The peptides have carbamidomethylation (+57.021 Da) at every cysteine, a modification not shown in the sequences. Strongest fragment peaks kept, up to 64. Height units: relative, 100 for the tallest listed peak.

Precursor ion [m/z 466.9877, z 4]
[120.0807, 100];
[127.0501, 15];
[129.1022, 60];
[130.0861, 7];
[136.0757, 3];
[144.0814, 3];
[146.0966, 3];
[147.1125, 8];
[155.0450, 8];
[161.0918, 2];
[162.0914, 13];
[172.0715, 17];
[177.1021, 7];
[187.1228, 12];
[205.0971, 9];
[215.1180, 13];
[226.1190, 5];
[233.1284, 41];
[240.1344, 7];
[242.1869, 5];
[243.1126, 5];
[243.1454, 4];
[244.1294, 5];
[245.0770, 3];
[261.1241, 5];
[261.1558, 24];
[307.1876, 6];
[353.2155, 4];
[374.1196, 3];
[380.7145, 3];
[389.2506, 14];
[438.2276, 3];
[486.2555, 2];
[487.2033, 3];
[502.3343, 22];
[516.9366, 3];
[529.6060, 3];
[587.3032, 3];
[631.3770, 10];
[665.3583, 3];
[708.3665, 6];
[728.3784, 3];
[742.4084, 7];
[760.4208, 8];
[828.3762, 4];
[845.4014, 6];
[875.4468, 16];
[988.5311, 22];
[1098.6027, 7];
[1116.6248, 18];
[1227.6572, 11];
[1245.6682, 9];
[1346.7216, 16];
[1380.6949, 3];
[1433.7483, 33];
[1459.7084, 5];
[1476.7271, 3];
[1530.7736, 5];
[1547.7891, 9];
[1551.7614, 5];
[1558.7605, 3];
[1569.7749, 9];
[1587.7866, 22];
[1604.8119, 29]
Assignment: [+42.0106]-AFGNSTEKLDEELKNK, probability 80%
Peak labels:
imm F 120.08
y1-H2O 129.10
y1-NH3 130.09
y1 147.11
int. GN 172.07
int. FG-CO 177.10
int. FG 205.10
a2 233.13
int. KL 242.19
b2-H2O 243.11
y2-H2O 243.15
y2-NH3 244.13
int. DE 245.08
b2 261.12
y2 261.16
y5-H2O(2+) 307.19
int. DEE 374.12
y6(2+) 380.71
y3 389.25
y7(2+) 438.23
y8-NH3(2+) 486.26
int. LDEE 487.20
y4 502.33
y5 631.38
y12-H2O(2+) 708.37
y6-H2O 742.41
y6 760.42
y7 875.45
y8 988.53
y9 1116.62
y10-H2O 1227.66
y10 1245.67
y11 1346.72
y12 1433.75
y13-NH3 1530.77
y13 1547.79
y14-NH3 1587.79

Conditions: In terms of species, the sample is from Homo sapiens. Digest: trypsin. Spectrometer: Orbitrap Exploris 480. Note that fragments of known charge are reported as if singly charged.